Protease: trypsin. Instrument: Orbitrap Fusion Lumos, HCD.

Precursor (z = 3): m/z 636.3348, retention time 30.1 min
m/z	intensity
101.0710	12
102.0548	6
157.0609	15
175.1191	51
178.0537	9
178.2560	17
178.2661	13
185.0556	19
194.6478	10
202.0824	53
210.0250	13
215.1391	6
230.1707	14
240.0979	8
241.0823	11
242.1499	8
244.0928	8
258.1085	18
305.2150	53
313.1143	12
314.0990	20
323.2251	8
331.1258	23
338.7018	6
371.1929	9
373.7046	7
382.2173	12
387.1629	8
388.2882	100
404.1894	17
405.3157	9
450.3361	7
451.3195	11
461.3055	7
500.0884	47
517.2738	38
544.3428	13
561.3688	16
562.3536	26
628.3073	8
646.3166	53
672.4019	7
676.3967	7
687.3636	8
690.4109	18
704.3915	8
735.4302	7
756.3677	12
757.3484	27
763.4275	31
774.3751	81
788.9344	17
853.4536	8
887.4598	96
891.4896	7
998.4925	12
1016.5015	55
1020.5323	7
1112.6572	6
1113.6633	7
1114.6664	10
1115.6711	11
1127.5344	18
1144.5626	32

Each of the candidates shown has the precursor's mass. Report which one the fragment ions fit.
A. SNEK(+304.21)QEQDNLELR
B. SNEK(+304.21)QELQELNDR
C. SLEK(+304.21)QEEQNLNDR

Best fit: B

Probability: 99%
Fragment annotation: 175.12 (y1), 404.19 (y3), 517.27 (y4), 646.32 (y5), 774.38 (y6), 887.46 (y7), 1016.50 (y8), 1144.56 (y9), 788.93 (y10(2+)), 853.45 (y11(2+)), 202.08 (b2), 331.13 (b3), 763.43 (b4), 382.22 (b4(2+)), 891.49 (b5), 1020.53 (b6), 387.16 (y3-NH3), 628.31 (y5-H2O), 756.37 (y6-H2O), 757.35 (y6-NH3), 998.49 (y8-H2O), 1127.53 (y9-NH3), 185.06 (b2-NH3), 313.11 (b3-H2O), 314.10 (b3-NH3), 373.70 (b4-NH3(2+)), 735.43 (a4), 240.10 (int(QE-H2O)), 242.15 (int(LQ)), 244.09 (int(NE)), 258.11 (int(QE)), 371.19 (int(QEL)), 544.34 (int(EK(+304.21)-H2O)), 561.37 (int(K(+304.21)Q)), 562.35 (int(EK(+304.21))), 672.40 (int(EK(+304.21)Q-H2O)), 676.40 (int(NEK(+304.21))), 690.41 (int(EK(+304.21)Q)), 101.07 (immonium Q), 102.05 (immonium E), 305.22 (whole tag)